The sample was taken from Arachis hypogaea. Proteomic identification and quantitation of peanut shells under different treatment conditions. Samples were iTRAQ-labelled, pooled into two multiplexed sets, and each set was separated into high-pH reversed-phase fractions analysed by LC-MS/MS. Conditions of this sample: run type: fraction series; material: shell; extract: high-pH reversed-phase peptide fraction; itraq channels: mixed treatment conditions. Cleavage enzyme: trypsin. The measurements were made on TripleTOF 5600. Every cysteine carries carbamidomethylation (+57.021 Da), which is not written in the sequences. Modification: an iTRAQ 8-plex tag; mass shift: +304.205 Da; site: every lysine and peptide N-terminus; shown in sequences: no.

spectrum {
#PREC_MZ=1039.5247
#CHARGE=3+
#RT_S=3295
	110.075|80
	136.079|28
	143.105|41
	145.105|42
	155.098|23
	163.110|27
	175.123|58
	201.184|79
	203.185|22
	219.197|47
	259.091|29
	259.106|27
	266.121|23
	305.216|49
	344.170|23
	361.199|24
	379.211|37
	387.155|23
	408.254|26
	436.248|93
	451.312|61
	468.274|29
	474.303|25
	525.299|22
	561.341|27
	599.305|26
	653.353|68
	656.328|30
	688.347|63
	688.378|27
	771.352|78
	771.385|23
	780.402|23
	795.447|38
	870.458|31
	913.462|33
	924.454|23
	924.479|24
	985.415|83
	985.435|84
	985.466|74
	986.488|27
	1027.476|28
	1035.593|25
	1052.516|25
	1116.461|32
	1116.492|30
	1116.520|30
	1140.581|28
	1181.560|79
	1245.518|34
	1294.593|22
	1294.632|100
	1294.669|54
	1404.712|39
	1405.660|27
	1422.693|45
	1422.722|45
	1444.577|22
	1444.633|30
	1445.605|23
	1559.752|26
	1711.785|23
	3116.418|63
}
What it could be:
- MYGDVDMEAQIHQLEQEAYSSVLR (confidence 0.99)
Mods: only the fixed ones; Calculated monoisotopic mass: 3115.4897 Da; Precursor mass error: +20.1 ppm; Share of listed intensity explained: 33%; Bonds covered: 15 of 23; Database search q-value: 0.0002; Measured neutral mass: 3115.552 Da; Order not shown by the fragments: V5-D6, E8-Q10, E15-Q16, A18-Y19, S21-R24
Ions assigned: 474.303 [y4]; 561.341 [y5 +S]; 795.447 [y7 +AY]; 924.479 [y8 +E]; 1181.560 [y10 +EQ]; 1294.669 [y11 +L]; 1422.722 [y12 +Q]; 1559.752 [y13 +H]; 780.402 [y13++]; 436.248 [b1 +M]; 599.305 [b2 +Y]; 656.328 [b3 +G]; 771.352 [b4 +D]; 985.466 [b6 +VD]; 1116.492 [b7 +M]; 1444.633 [b10 +EAQ]; 1404.712 [y12-H2O]; 771.385 [y13-H2O++]; 408.254 [a1]; 379.211 [internal QIH]; 136.079 [imm. Y]